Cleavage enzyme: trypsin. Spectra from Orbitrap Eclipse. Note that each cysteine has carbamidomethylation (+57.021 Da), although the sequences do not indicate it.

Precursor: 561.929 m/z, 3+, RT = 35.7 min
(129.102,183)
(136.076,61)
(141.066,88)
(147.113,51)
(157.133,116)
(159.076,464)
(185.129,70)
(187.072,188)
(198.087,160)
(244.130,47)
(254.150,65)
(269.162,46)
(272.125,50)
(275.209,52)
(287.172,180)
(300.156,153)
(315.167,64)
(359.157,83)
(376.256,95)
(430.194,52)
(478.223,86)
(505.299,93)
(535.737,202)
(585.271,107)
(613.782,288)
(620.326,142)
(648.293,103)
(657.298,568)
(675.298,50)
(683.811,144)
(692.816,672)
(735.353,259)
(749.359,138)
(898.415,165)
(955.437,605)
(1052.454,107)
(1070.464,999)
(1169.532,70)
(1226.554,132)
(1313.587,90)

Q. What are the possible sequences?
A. DAIASGVDGYDDETKK
Certainty: 99%

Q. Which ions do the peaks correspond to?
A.
- 147.11: y1
- 275.21: y2
- 376.26: y3
- 505.30: y4
- 620.33: y5
- 735.35: y6
- 898.42: y7
- 955.44: y8
- 478.22: y8^2+
- 1070.46: y9
- 535.74: y9^2+
- 1169.53: y10
- 585.27: y10^2+
- 1226.55: y11
- 613.78: y11^2+
- 1313.59: y12
- 657.30: y12^2+
- 692.82: y13^2+
- 749.36: y14^2+
- 187.07: b2
- 300.16: b3
- 129.10: y1-H2O
- 1052.45: y9-H2O
- 648.29: y12-H2O^2+
- 683.81: y13-H2O^2+
- 159.08: a2
- 157.13: int AI-CO
- 185.13: int AI
- 244.13: int SGV
- 272.13: int GVD
- 315.17: int ASGV
- 359.16: int SGVD
- 136.08: imm. Y

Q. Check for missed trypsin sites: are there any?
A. The count is 1, after K15.